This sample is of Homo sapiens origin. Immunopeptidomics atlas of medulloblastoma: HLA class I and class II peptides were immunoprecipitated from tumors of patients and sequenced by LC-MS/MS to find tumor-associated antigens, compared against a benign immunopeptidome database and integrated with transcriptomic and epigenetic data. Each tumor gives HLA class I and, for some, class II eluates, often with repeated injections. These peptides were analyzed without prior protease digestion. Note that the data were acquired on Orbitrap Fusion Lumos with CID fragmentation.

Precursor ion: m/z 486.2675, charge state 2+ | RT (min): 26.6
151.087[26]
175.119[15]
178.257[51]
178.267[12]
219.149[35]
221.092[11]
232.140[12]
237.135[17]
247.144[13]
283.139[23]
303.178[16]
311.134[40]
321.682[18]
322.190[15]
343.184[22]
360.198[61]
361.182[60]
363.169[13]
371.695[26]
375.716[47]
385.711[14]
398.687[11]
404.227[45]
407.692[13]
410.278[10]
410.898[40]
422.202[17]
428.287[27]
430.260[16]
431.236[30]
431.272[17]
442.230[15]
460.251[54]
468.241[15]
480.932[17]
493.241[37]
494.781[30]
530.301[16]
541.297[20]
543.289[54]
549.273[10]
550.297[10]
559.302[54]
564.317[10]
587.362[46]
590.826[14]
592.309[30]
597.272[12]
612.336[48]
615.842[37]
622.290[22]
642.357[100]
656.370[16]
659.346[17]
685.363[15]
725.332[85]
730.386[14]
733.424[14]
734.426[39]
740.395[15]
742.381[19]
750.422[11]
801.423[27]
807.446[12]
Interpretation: AGLEAGLQGR
Confidence: 90%
Theoretical neutral mass: 970.5196 Da; Precursor mass error: +0.9 ppm; Bonds covered: 5 of 9; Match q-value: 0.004; Taxon: Homo sapiens; Precursor neutral mass: 970.520 Da; Residues the ladder does not order: A1-L3, E4-A5, G6-L7
Assigned peaks:
151.087[26] <?>
175.119[15] <y1>
178.257[51] <?>
178.267[12] <?>
219.149[35] <?>
221.092[11] <?>
232.140[12] <y2>
237.135[17] <?>
247.144[13] <?>
283.139[23] <?>
303.178[16] <?>
311.134[40] <?>
321.682[18] <?>
322.190[15] <?>
343.184[22] <?>
360.198[61] <y3>
361.182[60] <?>
363.169[13] <?>
371.695[26] <?>
375.716[47] <?>
385.711[14] <?>
398.687[11] <?>
404.227[45] <?>
407.692[13] <?>
410.278[10] <?>
410.898[40] <?>
422.202[17] <?>
428.287[27] <?>
430.260[16] <?>
431.236[30] <?>
431.272[17] <?>
442.230[15] <b5>
460.251[54] <?>
468.241[15] <?>
480.932[17] <?>
493.241[37] <?>
494.781[30] <?>
530.301[16] <y5>
541.297[20] <?>
543.289[54] <?>
549.273[10] <?>
550.297[10] <?>
559.302[54] <?>
564.317[10] <?>
587.362[46] <?>
590.826[14] <?>
592.309[30] <?>
597.272[12] <?>
612.336[48] <b7>
615.842[37] <?>
622.290[22] <?>
642.357[100] <?>
656.370[16] <?>
659.346[17] <?>
685.363[15] <?>
725.332[85] <?>
730.386[14] <y7>
733.424[14] <?>
734.426[39] <?>
740.395[15] <b8>
742.381[19] <?>
750.422[11] <?>
801.423[27] <?>
807.446[12] <?>